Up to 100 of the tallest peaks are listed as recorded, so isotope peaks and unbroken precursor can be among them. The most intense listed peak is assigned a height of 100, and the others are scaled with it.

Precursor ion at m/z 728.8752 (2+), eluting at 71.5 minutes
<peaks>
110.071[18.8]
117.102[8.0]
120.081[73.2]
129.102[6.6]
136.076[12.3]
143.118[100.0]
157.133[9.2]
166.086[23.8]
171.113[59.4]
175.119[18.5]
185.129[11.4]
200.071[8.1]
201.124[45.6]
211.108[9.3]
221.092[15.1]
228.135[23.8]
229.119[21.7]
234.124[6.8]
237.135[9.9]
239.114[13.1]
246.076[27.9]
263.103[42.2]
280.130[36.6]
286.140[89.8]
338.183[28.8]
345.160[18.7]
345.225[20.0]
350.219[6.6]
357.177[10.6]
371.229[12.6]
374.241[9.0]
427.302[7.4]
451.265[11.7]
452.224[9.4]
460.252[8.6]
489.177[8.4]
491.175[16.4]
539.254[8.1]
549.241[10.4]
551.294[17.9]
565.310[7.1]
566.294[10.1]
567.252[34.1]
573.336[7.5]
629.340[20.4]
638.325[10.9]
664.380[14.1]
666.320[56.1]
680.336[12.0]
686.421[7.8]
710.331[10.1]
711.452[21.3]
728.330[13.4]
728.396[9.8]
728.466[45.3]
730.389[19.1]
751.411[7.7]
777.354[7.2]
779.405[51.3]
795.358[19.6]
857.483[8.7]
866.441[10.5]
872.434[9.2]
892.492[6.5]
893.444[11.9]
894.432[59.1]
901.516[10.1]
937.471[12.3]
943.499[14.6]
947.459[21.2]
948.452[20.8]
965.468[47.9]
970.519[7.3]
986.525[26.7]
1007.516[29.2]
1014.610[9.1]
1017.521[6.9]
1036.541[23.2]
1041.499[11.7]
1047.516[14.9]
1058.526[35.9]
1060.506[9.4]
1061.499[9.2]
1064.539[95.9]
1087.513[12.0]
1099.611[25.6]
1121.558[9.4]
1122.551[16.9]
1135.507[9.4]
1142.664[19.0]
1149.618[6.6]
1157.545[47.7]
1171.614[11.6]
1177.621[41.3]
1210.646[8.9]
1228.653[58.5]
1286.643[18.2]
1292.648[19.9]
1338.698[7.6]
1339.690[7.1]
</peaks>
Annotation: 166.086 y_1 +F; 280.130 y_2 +N; 629.340 y_5 +HVI; 943.499 y_8 +NVT; 1058.526 y_9 +D; 1171.614 y_10 +I; 1286.643 y_11 +D; 171.113 b_2 +GL; 286.140 b_3 +D; 965.468 b_9; 1064.539 b_10 +V; 1177.621 b_11 +I; 263.103 y_2-NH3; 1041.499 y_9-NH3; 710.331 b_7-NH3; 947.459 b_9-H2O; 1047.516 b_10-NH3; 143.118 a_2; 937.471 a_9; 1036.541 a_10; 338.183 VTH internal; 350.219 HVI internal; 451.265 THVI internal; 452.224 NVTH internal; 110.071 imm. H; 120.081 imm. F
Putative IDs:
* GLDIDNVTHVINF 99%
Chemical formula: C65H101N17O21
Calculated mass: 1455.7358 Da
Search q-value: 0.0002
Observed mass: 1455.736 Da
Stretches of unproven order: G1-L2, N6-T8

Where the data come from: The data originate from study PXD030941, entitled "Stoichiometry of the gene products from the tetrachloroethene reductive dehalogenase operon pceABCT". Digested with trypsin. Spectra from Orbitrap Exploris 480.